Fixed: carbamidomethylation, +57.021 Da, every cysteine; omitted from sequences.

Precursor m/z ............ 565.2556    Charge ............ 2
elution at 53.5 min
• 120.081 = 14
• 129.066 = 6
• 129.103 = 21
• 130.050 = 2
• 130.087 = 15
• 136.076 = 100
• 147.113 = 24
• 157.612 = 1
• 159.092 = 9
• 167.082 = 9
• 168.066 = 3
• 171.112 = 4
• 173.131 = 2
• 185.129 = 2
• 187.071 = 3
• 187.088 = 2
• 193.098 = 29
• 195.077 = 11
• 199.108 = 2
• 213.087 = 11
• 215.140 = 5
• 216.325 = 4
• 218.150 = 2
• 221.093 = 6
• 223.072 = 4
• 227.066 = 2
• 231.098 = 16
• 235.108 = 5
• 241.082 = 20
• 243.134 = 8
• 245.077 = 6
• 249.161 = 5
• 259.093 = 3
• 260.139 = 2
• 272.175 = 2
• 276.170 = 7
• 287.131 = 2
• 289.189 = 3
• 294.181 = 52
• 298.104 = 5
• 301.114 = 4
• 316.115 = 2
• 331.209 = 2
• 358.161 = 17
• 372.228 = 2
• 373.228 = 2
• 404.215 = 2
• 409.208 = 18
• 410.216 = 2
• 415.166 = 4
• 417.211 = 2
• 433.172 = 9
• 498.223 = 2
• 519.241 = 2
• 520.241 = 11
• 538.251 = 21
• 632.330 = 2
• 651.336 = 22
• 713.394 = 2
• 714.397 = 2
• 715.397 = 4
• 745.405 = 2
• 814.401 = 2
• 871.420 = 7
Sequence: EEGYIEDFK
Certainty: confident
Competing matches: none
Elemental formula: C51H72N10O19
Calculated mass: 1128.4975 Da
Share of listed intensity explained: 76%
Bond coverage: 7 of 8
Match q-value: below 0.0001
Source protein: Small ribosomal subunit protein uS8 (rpsH, B4F1J8)
Position in protein: 42-50
Observed mass: 1128.497 Da
Fragment assignments: imm. F (120.081), y1-H2O (129.103), y1-NH3 (130.087), imm. Y (136.076), y1 (147.113), EG internal (187.071), GY-CO internal (193.098), IE-CO internal (215.140), GY internal (221.093), ED-H2O internal (227.066), a2 (231.098), b2-H2O (241.082), IE internal (243.134), ED internal (245.077), b2 (259.093), y2-H2O (276.170), y2 (294.181), b3-H2O (298.104), b3 (316.115), IED internal (358.161), y3 (409.208), y4-H2O (520.241), y4 (538.251), y5 (651.336), y6 (814.401), y7 (871.420)

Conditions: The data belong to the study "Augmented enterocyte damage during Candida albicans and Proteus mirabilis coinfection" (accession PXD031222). Organisms in this study: Candida albicans and Proteus mirabilis HI4320. Recorded for this sample: strain: HI4320; medium: KBM cell culture medium; treatment: none (unconditioned medium); time: 5 h. Proteins were subjected to digestion with trypsin. Mass spectrometer used: Q Exactive HF.